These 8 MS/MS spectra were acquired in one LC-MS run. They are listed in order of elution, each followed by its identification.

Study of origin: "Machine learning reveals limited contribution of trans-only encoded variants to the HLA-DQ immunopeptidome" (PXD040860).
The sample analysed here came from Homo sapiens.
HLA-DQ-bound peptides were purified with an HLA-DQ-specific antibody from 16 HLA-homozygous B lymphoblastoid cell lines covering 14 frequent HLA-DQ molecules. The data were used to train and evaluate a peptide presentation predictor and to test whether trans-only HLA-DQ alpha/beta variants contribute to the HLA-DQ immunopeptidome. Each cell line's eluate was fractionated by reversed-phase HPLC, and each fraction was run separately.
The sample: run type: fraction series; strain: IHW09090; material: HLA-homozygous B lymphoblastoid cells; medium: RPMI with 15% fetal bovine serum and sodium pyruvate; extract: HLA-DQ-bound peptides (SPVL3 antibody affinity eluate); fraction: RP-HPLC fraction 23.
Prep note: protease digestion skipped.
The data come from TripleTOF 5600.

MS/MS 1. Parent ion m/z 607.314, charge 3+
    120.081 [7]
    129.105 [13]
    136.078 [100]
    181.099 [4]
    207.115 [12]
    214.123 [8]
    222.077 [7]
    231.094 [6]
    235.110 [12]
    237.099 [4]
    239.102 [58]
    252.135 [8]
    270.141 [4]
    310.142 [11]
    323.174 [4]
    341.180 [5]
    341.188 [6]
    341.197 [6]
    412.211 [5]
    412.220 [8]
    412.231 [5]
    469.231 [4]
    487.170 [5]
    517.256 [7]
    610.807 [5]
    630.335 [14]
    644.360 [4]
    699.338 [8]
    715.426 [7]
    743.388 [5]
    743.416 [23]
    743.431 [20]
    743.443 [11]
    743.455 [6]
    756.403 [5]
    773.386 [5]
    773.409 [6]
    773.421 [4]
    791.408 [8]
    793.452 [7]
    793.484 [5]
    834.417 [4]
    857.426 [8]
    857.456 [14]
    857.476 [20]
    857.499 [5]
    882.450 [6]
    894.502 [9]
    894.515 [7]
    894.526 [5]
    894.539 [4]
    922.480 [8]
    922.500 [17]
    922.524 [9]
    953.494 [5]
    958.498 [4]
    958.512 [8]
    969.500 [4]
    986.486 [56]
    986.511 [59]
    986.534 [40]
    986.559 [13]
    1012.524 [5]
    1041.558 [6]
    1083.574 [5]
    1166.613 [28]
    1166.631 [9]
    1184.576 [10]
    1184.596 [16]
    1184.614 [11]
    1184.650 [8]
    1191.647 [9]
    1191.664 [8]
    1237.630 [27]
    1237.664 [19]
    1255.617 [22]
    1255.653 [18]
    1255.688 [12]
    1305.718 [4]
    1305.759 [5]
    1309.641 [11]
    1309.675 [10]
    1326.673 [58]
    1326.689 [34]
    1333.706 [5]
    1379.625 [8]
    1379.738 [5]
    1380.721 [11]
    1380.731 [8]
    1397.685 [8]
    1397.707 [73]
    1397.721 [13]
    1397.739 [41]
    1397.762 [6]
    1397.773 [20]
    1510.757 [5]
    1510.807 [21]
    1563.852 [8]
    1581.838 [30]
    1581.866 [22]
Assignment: NVM(+15.99)RIINEPTAAAIAYG (prob. 0.99)
Bond coverage: 12 of 16
Source protein: Endoplasmic reticulum chaperone BiP (HSPA5, P11021)
Taxon: Homo sapiens
Peak identities: 136.078 -> imm(Y); 239.102 -> y2; 310.142 -> y3; 341.180 -> int. PTAA; 412.220 -> int. PTAAA; 517.256 -> b4; 630.335 -> b5; 715.426 -> a6; 743.416 -> b6; 857.476 -> b7; 958.512 -> a8; 969.500 -> b8-NH3; 986.511 -> b8; 1083.574 -> b9; 1166.613 -> b10-H2O; 1184.614 -> b10; 1191.647 -> b11-CH4SO; 1237.630 -> b11-H2O; 1255.653 -> b11; 1309.641 -> b12-NH3; 1326.689 -> b12; 1380.721 -> b13-NH3; 1397.721 -> b13; 1510.807 -> b14; 1563.852 -> b15-H2O; 1581.838 -> b15

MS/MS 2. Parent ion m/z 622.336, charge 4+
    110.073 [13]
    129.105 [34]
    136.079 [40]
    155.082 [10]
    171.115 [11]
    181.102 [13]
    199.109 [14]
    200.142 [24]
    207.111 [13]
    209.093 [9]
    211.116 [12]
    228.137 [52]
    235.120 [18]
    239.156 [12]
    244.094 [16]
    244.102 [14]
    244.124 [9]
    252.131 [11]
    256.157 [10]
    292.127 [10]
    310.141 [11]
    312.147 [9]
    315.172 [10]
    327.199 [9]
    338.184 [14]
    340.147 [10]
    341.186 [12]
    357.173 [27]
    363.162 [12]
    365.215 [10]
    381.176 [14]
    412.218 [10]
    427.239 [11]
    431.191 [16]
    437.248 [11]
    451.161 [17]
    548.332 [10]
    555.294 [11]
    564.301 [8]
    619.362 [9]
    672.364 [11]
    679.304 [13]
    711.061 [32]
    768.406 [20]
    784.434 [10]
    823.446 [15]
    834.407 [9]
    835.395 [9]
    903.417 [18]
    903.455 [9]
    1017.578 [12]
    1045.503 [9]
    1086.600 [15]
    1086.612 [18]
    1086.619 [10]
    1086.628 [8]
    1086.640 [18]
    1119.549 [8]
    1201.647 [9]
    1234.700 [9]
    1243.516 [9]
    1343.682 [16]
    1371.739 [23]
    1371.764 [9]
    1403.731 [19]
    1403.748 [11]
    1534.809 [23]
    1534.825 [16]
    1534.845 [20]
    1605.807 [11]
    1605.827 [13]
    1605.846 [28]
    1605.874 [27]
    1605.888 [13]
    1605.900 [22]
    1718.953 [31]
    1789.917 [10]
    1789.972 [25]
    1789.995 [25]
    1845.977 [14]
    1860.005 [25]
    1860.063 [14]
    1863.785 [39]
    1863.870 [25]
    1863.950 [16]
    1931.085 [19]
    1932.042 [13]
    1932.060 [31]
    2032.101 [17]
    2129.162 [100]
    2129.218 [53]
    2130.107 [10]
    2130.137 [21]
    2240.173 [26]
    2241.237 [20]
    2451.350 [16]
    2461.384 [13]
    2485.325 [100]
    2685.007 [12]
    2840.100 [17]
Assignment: INEPTAAAIAYGLDKREGEKNIL (prob. 0.90)
Bond coverage: 10 of 22
Source protein: Endoplasmic reticulum chaperone BiP (HSPA5, P11021)
Taxon: Homo sapiens
Peak identities: 200.142 -> a2; 228.137 -> b2; 340.147 -> b3-NH3; 357.173 -> b3; 784.434 -> y7-H2O; 1086.628 -> y9; 1201.647 -> y10; 1371.764 -> y12; 1534.825 -> y13; 1605.846 -> y14; 1718.953 -> y15; 1789.972 -> y16; 1932.060 -> y18; 2130.137 -> y20

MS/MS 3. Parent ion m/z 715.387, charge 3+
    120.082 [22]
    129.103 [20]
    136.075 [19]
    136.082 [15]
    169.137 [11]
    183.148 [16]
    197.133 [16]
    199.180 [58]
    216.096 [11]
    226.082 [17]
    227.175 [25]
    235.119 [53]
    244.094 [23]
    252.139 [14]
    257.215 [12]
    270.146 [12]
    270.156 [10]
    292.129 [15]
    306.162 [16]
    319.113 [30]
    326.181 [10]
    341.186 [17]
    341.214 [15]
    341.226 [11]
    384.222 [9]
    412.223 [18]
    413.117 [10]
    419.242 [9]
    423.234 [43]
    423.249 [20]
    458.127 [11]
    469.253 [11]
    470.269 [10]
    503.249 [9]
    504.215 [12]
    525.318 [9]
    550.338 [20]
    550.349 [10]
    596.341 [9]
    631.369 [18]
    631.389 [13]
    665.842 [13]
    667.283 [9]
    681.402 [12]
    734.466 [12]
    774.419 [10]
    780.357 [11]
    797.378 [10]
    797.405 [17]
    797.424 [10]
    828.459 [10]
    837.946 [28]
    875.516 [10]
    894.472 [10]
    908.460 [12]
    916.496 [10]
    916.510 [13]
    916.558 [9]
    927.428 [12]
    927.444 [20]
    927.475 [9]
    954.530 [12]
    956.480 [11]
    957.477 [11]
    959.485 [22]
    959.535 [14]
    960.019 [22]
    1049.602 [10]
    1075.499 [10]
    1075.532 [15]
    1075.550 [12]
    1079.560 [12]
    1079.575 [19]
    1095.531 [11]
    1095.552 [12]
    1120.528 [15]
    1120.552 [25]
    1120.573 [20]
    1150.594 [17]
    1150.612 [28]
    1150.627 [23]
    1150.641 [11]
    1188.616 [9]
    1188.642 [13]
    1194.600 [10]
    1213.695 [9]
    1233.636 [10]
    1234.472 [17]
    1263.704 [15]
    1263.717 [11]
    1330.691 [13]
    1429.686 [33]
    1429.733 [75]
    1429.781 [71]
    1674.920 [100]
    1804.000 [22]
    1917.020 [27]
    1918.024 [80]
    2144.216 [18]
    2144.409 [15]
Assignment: IINEPTAAAIAYGLDKKVGAE (prob. 0.90)
Bond coverage: 8 of 20
Source protein: Heat shock cognate 71 kDa protein (HSPA8, P11142)
Taxon: Homo sapiens
Peak identities: 136.075 -> imm(Y); 199.180 -> a2; 227.175 -> b2; 270.146 -> int. PTA; 292.129 -> int. AYG; 341.214 -> b3; 470.269 -> b4; 631.369 -> y6; 837.946 -> y17 2+; 916.510 -> y9; 954.530 -> b19-H2O 2+; 959.485 -> y19 2+; 1079.575 -> y10; 1150.612 -> y11; 1263.704 -> y12; 1674.920 -> y17; 1918.024 -> y19

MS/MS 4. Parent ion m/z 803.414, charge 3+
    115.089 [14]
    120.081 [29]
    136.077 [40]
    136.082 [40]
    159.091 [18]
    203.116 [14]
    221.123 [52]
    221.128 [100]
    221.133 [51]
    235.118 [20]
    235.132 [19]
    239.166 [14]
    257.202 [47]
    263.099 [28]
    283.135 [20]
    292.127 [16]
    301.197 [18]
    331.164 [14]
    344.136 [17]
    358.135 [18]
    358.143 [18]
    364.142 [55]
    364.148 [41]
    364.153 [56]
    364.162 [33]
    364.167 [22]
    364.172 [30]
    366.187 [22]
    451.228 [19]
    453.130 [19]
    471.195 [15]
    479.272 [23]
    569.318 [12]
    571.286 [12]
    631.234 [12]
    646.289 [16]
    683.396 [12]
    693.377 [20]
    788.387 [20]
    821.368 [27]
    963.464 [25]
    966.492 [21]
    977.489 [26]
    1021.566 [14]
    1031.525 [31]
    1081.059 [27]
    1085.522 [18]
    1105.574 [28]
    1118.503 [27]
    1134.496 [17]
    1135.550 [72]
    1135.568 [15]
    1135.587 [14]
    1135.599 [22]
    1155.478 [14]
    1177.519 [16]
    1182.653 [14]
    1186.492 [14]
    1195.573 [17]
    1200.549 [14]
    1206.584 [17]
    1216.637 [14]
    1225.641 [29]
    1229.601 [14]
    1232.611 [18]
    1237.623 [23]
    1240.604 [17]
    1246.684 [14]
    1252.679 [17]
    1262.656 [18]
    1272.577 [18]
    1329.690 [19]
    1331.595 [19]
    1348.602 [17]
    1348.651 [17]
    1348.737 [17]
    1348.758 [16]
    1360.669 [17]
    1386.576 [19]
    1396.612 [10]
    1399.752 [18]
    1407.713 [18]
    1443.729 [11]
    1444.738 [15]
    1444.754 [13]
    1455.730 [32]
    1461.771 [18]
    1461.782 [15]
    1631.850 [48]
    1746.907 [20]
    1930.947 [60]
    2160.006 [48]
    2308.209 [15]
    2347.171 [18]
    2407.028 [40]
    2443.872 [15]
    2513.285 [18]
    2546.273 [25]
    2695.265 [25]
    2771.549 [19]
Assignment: TFDIDANGILNVSAVDKSTGKEN (prob. 0.90)
Bond coverage: 8 of 22
Source protein: Heat shock cognate 71 kDa protein (HSPA8, P11142)
Taxon: Homo sapiens
Peak identities: 120.081 -> imm(F); 221.128 -> a2; 364.148 -> b3; 966.492 -> y19 2+; 977.489 -> y9; 1135.550 -> y11; 1216.637 -> y12-H2O; 1348.651 -> y13; 1360.669 -> b13; 1443.729 -> y14-H2O; 1444.738 -> y14-NH3; 1461.771 -> y14; 1631.850 -> y16

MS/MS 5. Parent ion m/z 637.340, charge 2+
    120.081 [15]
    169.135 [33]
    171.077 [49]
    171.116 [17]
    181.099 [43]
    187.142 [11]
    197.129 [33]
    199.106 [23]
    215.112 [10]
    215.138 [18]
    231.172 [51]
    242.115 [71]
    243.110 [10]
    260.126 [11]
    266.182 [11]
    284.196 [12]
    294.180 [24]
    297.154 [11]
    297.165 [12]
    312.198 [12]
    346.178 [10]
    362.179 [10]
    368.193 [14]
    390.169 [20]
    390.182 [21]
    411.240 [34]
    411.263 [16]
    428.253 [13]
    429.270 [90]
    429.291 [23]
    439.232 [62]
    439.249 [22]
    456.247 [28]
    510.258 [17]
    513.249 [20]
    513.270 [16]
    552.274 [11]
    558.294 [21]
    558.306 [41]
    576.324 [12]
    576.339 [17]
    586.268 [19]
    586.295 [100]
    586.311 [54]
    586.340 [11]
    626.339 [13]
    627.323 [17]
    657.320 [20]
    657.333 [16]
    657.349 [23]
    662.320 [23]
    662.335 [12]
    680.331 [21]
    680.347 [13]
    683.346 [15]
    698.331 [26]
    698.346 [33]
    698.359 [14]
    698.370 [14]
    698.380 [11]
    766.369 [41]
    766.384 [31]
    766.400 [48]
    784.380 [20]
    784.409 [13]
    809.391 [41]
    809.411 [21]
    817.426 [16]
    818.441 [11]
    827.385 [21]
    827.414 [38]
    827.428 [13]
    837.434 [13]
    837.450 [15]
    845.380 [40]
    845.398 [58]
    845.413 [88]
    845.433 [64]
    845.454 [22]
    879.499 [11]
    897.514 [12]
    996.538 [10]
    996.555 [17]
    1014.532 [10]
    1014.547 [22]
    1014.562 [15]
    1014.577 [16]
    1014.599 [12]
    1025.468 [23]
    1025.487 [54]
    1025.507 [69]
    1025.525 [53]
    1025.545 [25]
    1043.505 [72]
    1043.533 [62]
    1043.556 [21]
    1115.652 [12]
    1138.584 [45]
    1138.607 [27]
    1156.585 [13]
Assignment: STAPVGGGAFPTIV (prob. 0.99)
Bond coverage: 7 of 13
Source protein: Protein disulfide-isomerase A6 (PDIA6, Q15084)
Taxon: Homo sapiens
Peak identities: 120.081 -> imm(F); 171.077 -> b2-H2O; 231.172 -> y2; 242.115 -> b3-H2O; 243.110 -> int. GGGA; 260.126 -> b3; 346.178 -> int. FPT; 368.193 -> int. PVGGG; 411.263 -> y4-H2O; 428.253 -> a5; 429.270 -> y4; 439.232 -> int. PVGGGA; 456.247 -> b5; 513.270 -> b6; 552.274 -> b7-H2O; 576.339 -> y5; 680.331 -> b9-H2O; 698.346 -> b9; 817.426 -> a10; 818.441 -> y9; 827.414 -> b10-H2O; 845.413 -> b10; 996.555 -> y11-H2O; 1014.562 -> y11; 1025.507 -> b12-H2O; 1043.505 -> b12; 1138.584 -> b13-H2O; 1156.585 -> b13

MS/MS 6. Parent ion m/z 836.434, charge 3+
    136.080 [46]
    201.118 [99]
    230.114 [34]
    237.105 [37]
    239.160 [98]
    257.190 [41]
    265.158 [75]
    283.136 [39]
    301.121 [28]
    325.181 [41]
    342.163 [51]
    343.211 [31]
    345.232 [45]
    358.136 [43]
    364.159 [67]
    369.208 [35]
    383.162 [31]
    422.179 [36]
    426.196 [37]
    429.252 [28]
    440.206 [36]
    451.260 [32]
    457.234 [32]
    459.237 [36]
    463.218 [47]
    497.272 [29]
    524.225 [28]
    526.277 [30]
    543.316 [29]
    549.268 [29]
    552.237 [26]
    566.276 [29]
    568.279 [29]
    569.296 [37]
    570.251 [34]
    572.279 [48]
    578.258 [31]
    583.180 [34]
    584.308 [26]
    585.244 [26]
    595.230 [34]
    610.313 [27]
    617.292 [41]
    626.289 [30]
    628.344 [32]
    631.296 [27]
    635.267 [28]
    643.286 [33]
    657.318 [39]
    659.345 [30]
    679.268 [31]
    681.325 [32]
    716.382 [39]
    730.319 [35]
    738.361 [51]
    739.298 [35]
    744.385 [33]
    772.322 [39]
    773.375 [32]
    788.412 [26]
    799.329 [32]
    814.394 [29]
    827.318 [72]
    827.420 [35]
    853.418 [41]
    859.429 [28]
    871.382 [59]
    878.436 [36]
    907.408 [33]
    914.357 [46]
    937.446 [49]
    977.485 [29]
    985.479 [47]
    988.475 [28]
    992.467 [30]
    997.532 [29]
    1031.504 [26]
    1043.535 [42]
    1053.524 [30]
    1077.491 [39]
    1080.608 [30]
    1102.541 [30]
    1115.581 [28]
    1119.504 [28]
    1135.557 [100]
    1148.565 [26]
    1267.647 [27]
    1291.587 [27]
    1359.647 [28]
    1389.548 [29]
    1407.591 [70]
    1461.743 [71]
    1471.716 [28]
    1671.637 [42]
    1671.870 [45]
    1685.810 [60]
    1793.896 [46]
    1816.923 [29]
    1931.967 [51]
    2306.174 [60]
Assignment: VTFDIDANGILNVSAVDKSTGKEN (prob. 0.90)
Bond coverage: 7 of 23
Source protein: Heat shock cognate 71 kDa protein (HSPA8, P11142)
Taxon: Homo sapiens
Peak identities: 463.218 -> b4; 568.279 -> y11 2+; 617.292 -> y6-H2O; 878.436 -> y8; 977.485 -> y9; 1031.504 -> y10-NH3; 1135.557 -> y11; 1461.743 -> y14; 1816.923 -> y18; 1931.967 -> y19

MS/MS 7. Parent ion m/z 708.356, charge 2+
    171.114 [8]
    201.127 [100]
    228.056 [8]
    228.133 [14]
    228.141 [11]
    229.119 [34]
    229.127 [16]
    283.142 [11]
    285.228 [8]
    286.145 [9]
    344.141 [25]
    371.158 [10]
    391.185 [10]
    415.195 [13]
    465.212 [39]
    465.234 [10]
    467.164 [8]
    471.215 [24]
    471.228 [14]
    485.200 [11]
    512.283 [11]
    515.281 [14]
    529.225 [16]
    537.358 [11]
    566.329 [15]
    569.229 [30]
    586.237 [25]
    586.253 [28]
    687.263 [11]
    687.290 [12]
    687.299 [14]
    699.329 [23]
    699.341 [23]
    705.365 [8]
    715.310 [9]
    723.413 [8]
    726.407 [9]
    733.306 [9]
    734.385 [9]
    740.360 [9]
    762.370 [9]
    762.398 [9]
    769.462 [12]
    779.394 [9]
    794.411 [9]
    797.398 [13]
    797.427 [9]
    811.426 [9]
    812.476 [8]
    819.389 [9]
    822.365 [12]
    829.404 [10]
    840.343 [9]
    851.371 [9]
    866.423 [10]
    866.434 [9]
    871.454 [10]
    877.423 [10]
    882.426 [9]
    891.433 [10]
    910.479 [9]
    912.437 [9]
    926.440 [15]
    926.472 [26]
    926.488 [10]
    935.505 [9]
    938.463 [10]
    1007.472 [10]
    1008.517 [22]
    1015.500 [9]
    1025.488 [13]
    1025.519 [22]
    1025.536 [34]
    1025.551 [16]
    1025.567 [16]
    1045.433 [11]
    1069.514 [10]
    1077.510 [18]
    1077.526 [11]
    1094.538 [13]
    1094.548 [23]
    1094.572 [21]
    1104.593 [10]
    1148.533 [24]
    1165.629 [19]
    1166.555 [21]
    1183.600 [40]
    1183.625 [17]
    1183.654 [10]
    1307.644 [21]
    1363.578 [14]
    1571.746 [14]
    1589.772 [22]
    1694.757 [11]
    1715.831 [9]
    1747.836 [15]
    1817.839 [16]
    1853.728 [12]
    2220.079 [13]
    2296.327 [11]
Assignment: DIDANGILNVSAVD (prob. 0.99)
Bond coverage: 8 of 13
Source protein: Heat shock cognate 71 kDa protein (HSPA8, P11142)
Taxon: Homo sapiens
Peak identities: 201.127 -> a2; 229.119 -> b2; 286.145 -> y3-H2O; 344.141 -> b3; 391.185 -> y4; 529.225 -> b5; 569.229 -> b6-NH3; 586.253 -> b6; 699.329 -> b7; 699.341 -> precursor-H2O 2+; 794.411 -> b8-H2O; 926.472 -> b9; 1008.517 -> b10-NH3; 1025.519 -> b10; 1094.548 -> b11-H2O; 1166.555 -> b12-NH3; 1183.600 -> b12

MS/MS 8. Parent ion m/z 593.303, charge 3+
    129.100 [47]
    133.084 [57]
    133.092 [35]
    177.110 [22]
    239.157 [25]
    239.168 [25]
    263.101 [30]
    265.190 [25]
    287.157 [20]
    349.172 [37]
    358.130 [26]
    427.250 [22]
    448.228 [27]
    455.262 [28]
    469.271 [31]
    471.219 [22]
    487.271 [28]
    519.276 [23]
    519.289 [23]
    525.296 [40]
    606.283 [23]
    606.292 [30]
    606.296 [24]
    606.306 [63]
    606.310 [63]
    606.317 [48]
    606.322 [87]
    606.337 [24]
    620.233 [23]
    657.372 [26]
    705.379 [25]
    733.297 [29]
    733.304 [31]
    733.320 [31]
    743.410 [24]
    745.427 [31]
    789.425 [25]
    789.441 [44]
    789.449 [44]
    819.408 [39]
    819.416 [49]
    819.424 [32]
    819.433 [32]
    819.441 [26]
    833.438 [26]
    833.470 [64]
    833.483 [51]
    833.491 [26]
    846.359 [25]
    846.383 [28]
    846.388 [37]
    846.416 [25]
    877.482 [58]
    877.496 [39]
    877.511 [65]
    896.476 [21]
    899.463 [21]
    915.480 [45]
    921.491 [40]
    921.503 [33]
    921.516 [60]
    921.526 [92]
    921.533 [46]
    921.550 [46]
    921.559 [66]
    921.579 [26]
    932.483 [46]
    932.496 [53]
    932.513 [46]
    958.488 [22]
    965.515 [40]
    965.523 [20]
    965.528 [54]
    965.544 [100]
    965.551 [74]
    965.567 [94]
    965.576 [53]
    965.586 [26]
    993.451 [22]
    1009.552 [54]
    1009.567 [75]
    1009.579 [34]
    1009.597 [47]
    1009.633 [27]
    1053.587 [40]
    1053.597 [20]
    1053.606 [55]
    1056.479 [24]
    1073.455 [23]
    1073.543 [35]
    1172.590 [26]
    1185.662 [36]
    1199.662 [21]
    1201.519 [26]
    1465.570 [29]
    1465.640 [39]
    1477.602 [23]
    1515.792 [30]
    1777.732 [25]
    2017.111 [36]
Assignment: FDIDANGILNVSAVDKS (prob. 0.90)
Bond coverage: 8 of 16
Source protein: Heat shock cognate 71 kDa protein (HSPA8, P11142)
Taxon: Homo sapiens
Peak identities: 263.101 -> b2; 349.172 -> y3; 519.276 -> y5; 606.310 -> y6; 705.379 -> y7; 733.320 -> b7; 819.424 -> y8; 846.388 -> b8; 915.480 -> y9-NH3; 932.513 -> y9; 1056.479 -> b10-NH3; 1073.543 -> b10; 1172.590 -> b11; 1515.792 -> y15